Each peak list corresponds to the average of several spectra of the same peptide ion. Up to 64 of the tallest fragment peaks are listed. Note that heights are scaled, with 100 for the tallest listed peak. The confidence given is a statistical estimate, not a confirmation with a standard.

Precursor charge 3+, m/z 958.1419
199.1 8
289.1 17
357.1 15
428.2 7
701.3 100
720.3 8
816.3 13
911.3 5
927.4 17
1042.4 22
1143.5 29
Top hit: LQDAGYVIVGNIGDQWTDLLGEPEGGR (highly likely)
Modified residues: none; Chemical formula: C126H194N34O43; Theoretical neutral mass: 2871.4039 Da; Order not fixed by the main ion series: L1-D3, G5-W16, G21-E24, G25-R27
Ions assigned: y3 at 289.1, b3 at 357.1, b4 at 428.2, y7 at 701.3, y13-H2O++ at 720.3, y9 at 927.4, y10 at 1042.4, y11 at 1143.5

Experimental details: This one is from Zea mays. Spectra were acquired by HCD fragmentation. Fragment tolerance: 0.5 m/z.